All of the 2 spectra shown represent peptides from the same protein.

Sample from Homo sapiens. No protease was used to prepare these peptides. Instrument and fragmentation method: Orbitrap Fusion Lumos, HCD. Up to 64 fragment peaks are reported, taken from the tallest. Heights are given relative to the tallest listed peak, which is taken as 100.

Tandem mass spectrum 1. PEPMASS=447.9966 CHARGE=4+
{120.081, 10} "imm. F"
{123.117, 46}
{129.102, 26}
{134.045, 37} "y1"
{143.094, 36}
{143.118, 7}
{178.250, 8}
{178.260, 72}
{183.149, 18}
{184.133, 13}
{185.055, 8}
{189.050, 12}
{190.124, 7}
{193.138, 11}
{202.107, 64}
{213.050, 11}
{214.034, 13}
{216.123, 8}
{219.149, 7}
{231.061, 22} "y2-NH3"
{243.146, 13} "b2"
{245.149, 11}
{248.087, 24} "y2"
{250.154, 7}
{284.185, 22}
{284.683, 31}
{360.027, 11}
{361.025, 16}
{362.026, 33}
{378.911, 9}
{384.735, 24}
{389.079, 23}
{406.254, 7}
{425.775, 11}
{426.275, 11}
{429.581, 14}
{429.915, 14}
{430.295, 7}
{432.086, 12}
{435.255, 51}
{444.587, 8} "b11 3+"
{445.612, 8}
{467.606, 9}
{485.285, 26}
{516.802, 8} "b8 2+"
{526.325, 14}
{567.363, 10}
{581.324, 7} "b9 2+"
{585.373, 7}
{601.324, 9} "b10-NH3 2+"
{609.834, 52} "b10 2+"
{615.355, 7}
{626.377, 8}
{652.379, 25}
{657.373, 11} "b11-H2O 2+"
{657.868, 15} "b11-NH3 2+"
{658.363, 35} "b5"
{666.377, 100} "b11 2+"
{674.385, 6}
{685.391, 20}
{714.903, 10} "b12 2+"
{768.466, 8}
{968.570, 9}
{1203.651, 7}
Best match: KNKTWKFVEGLPIND (firm)

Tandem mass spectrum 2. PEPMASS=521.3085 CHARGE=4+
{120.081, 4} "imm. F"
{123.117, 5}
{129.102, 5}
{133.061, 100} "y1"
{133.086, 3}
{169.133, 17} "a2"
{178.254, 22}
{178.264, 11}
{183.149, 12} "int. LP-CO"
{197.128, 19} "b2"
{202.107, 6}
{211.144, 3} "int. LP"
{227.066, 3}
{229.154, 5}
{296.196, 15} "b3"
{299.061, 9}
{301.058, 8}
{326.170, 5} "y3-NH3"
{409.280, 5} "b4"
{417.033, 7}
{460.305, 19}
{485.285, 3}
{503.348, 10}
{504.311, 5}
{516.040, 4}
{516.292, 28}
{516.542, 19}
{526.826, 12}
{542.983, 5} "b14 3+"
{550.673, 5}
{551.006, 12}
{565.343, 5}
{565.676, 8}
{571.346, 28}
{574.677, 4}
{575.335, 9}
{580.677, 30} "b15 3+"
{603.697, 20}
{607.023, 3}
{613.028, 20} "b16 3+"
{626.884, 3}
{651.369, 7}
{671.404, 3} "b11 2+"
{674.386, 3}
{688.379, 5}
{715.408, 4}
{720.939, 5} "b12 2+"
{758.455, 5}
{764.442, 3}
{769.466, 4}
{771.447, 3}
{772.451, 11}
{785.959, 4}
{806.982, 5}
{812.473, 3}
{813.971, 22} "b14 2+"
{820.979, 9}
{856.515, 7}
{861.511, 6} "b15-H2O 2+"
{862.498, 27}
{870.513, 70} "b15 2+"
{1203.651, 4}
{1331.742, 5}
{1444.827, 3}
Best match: PVVIKNKTWKFVEGLPIN (firm)

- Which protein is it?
  Malate dehydrogenase, cytoplasmic (MDH1, P40925).

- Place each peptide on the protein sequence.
  PVVIKNKTWKFVEGLPIN (289-306), KNKTWKFVEGLPIND (293-307).

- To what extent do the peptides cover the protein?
  The sequence coverage is 19 of 334 residues, equal to 6%.